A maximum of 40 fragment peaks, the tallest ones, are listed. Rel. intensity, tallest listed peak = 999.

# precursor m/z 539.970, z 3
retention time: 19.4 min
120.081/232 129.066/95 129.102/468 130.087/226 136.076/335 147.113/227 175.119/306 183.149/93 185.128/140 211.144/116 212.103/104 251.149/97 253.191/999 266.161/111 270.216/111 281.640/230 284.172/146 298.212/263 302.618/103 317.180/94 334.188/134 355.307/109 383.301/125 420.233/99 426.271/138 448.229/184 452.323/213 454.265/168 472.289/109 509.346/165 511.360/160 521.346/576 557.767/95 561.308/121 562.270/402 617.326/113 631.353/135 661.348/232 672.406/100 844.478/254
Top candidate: [Delta:H(2)C(2)]-VAHNNVLPNVHLHK (90%)
Mods: an acetaldehyde adduct on the N-terminus; Explained intensity: 33%; Bonds covered: 7 of 13; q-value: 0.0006; Source protein: 60S ribosomal protein L13 (PF3D7_0814000, Q8IAX6); Location: 2-15; Measured neutral mass: 1616.888 Da; Residues the ladder does not order: V1-H3, P8-L12
Labelled peaks: 147.113: y1, 284.172: y2, 844.478: y7, 334.188: b3, 448.229: b4, 562.270: b5, 281.640: b5^2, 661.348: b6, 129.102: y1-H2O, 130.087: y1-NH3, 266.161: y2-H2O, 420.233: a4

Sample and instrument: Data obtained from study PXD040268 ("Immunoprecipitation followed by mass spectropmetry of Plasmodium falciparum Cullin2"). organism=Plasmodium falciparum 3D7. The sample: material: asexual blood-stage parasites (saponin-isolated); extract: anti-HA immunoprecipitate. Peptides were generated by digestion with trypsin. MS/MS on Q Exactive HF, fragmentation by HCD.